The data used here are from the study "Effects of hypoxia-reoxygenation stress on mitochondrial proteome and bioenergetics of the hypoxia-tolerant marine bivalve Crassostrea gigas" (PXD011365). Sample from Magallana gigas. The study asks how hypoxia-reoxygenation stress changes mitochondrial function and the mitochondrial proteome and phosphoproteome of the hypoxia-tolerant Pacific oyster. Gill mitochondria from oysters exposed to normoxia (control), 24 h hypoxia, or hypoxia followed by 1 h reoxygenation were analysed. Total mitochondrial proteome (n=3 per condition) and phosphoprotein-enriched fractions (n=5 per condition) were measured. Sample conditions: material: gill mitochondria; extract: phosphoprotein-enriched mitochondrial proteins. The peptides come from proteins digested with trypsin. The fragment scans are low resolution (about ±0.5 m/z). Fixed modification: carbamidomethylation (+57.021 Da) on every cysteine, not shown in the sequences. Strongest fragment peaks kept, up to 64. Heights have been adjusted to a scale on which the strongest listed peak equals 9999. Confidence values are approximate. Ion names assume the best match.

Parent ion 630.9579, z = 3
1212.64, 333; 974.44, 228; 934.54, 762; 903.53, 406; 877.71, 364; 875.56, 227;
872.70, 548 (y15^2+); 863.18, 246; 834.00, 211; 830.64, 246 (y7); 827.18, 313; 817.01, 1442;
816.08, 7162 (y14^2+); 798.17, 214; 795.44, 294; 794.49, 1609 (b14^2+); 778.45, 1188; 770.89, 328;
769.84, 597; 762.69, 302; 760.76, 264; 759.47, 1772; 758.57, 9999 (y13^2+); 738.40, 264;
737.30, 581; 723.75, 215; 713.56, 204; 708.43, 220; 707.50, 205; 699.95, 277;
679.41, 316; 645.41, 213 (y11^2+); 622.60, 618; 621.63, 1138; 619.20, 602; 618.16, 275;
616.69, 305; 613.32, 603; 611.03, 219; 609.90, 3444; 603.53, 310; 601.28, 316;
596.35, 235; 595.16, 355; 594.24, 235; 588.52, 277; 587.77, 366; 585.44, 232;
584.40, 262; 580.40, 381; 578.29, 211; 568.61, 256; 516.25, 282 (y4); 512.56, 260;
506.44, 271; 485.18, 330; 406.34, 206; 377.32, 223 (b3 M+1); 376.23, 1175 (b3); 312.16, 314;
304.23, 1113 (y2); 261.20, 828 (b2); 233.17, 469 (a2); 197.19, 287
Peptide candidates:
  M(ox)LDPEDMVNSVKPDER, 99%
Modified residues: oxidation on M1
Precursor error: +1.0 ppm
Matched intensity: 50%
Bonds covered: 7 of 15
Organism: Magallana gigas
Neutral mass: 1889.852 Da
Residues the ladder does not order: P4-E5, D6-N9, S10-K12, P13-D14, E15-R16